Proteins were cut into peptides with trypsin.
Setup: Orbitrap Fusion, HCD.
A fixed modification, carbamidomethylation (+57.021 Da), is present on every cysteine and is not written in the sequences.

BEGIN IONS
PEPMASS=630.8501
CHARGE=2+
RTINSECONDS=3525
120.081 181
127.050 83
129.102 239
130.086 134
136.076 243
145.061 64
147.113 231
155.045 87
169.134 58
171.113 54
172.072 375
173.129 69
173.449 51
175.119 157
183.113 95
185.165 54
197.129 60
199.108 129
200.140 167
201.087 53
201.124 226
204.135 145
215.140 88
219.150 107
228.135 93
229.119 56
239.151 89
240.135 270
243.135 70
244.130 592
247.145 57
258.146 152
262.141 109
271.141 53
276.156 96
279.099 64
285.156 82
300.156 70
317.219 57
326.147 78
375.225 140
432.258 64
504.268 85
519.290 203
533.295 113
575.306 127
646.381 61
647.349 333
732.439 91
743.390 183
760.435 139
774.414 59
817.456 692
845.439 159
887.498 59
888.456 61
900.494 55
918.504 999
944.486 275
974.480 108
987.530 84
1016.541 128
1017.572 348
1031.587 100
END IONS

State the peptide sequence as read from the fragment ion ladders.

In neutral form, the 2+ precursor at m/z 630.8501 has a mass of 1259.686 Da.

y ladder from the C-terminus, baseline water + proton = 19.018:
y1 175.119: +156.101 = R
y? 432.258: +257.139 = a gap (could be E + K, or R + T, in either order)
y? 519.290: +87.032 = S
y? 647.349: +128.059 = Q
y? 760.435: +113.086 = L/I
y? 817.456: +57.021 = G
y? 918.504: +101.048 = T
y? 1017.572: +99.068 = V
From the end of the y ladder to the whole peptide (MH+): 243.12 = a gap (could be D + K, or R + S, in either order)

For the b series, read from the N-terminus and start from a proton (1.007):
b2 145.061: +144.054 = a gap (could be G + S, in either order)
b3 244.130: +99.069 = V

So far the sequence reads <gap 144.054>VVTGLQS<gap 257.139>R, with masses in place of the unread parts. Mass does not tell L from I, so L stands for either.

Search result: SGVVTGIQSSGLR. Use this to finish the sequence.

144.054: SG, 144.053 by calculation
257.139: SGL, 257.138 by calculation
Whole peptide: calculated 1259.683 Da, measured 1259.686.

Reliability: confident, 99%
Marked peaks:
b2-H2O: 127.050
b2: 145.061
y1: 175.119
int. VTG-H2O: 240.135
b3: 244.130
int. VTG: 258.146
y4: 432.258
y5: 519.290
y6: 647.349
y7: 760.435
y8: 817.456
y9-H2O: 900.494
y9: 918.504
y10: 1017.572